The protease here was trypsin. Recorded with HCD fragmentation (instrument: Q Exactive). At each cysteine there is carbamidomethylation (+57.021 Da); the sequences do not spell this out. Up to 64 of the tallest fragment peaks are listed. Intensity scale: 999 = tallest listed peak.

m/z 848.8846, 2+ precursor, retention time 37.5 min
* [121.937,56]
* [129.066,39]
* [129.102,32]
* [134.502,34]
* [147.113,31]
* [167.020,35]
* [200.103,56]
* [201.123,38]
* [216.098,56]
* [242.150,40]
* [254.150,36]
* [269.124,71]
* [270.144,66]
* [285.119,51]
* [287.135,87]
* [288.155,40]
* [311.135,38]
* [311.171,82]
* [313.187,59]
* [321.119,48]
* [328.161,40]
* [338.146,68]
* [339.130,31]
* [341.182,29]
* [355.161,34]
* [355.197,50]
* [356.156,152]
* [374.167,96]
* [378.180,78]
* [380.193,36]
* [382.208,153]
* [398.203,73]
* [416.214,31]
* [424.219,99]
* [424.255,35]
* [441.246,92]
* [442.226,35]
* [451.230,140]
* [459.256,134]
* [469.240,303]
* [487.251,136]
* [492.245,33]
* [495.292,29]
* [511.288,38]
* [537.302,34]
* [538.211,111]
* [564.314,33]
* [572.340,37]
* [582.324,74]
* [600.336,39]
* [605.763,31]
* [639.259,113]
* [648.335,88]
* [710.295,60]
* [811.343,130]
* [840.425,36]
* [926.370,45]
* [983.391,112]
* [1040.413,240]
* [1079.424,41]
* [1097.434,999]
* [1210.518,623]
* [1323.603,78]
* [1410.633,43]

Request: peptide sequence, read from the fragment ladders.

Precursor m/z = 848.8846, charge = 2+, neutral mass = 1695.755 Da.

y ions, from the C-terminus, starting at water plus a proton (19.018):
y1 147.113: +128.095 = K
y3 378.180: +231.067 = a gap that fits A + C(+57.02) (order open)
y4 538.211: +160.031 = C(+57.02)
y5 639.259: +101.048 = T
y6 710.295: +71.036 = A
y7 811.343: +101.048 = T
y8 926.370: +115.027 = D
y9 983.391: +57.021 = G
y10 1040.413: +57.022 = G
y11 1097.434: +57.021 = G
y12 1210.518: +113.084 = L/I
y13 1323.603: +113.085 = L/I
y14 1410.633: +87.030 = S
From the last y ion to the whole peptide (MH+): 286.13 = unidentified residues

Reading from the N-terminal end, the b series starts at a proton (1.007):
b? 129.066: +128.059 = a gap that fits Q, or A + G (order open)
b? 200.103: +71.037 = A
b? 287.135: +87.032 = S
b? 374.167: +87.032 = S
b? 487.251: +113.084 = L/I
b? 600.336: +113.085 = L/I

The steps fix [gap 128.059]ASSLLGGGDTATC[gap 231.067]K, where a mass stands for residues that they leave open. L = Leu or Ile.

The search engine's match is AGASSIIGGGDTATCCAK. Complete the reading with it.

Gap 128.059 -> AG (128.059)
Gap 231.067 -> C[Carbamidomethyl]A (231.068)
Whole peptide: calculated 1695.756 Da, measured 1695.755.

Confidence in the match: near certain, 99%
Peak assignments:
| m/z | ion |
|---|---|
| 147.113 | y1 |
| 378.180 | y3 |
| 538.211 | y4 |
| 639.259 | y5 |
| 710.295 | y6 |
| 811.343 | y7 |
| 926.370 | y8 |
| 983.391 | y9 |
| 1040.413 | y10 |
| 1097.434 | y11 |
| 1210.518 | y12 |
| 605.763 | y12++ |
| 1323.603 | y13 |
| 1410.633 | y14 |
| 129.066 | b2 |
| 200.103 | b3 |
| 287.135 | b4 |
| 374.167 | b5 |
| 487.251 | b6 |
| 600.336 | b7 |
| 129.102 | y1-H2O |
| 201.123 | y2-NH3 |
| 1079.424 | y11-H2O |
| 269.124 | b4-H2O |
| 356.156 | b5-H2O |
| 469.240 | b6-H2O |
| 582.324 | b7-H2O |
| 459.256 | a6 |
| 572.340 | a7 |
| 216.098 | GAS internal |
| 270.144 | SSI-H2O internal |
| 288.155 | SSI internal |